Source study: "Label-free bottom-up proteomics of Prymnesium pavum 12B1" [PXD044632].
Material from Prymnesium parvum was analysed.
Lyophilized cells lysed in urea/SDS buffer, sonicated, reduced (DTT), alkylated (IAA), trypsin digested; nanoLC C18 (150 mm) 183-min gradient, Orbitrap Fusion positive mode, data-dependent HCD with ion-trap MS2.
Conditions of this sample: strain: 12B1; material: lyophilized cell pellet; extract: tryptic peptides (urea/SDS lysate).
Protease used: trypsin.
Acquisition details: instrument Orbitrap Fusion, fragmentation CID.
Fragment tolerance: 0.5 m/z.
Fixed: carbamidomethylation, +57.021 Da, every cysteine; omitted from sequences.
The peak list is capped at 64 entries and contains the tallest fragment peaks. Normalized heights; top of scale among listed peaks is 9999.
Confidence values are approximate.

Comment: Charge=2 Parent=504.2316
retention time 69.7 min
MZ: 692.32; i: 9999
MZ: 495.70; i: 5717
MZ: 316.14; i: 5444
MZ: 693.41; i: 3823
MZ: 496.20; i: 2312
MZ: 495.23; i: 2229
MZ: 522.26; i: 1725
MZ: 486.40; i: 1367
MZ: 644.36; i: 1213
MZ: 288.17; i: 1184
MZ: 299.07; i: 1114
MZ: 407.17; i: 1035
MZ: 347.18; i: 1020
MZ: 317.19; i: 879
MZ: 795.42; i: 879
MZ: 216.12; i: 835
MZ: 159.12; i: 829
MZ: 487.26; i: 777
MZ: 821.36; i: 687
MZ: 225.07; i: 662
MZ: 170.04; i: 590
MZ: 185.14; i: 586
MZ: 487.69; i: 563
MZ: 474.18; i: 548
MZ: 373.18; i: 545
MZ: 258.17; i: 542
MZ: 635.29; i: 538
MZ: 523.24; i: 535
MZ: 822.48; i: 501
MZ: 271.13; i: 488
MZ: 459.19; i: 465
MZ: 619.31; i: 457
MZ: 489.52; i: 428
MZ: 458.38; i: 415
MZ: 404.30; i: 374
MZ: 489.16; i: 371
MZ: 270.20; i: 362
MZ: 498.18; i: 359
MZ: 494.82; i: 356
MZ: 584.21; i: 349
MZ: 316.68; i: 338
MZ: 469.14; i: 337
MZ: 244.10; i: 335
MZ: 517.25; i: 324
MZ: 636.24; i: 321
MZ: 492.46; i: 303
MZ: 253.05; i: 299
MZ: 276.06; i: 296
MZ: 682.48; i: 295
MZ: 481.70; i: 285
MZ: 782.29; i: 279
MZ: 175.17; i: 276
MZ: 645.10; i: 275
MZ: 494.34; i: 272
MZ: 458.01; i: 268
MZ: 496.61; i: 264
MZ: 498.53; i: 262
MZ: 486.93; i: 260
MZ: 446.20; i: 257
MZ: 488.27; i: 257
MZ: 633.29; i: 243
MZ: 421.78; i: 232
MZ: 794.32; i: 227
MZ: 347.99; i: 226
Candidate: WEGIDMTR (high, 99%)
Modified residues: none
Molecular formula: C43H66N12O14S
Calculated mass: 1006.4542 Da
Error: -5.5 ppm
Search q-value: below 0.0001
From protein: Electron transfer flavoprotein-ubiquinone oxidoreductase (AB1Y20_007955, A0AB34IT03)
Position in protein: 41-48
What each peak is:
ion	m/z
y1+	175.17
y2-H2O+	258.17
a2+	288.17
b2-NH3+	299.07
b2+	316.14
b3+	373.18
y3+	407.17
b4+	486.40
parent-H2O++	495.70
parent-NH3++	496.20
y4+	522.26
y4+ isotope	523.24
y5+	635.29
y6+	692.32
y6+ isotope	693.41
y7+	821.36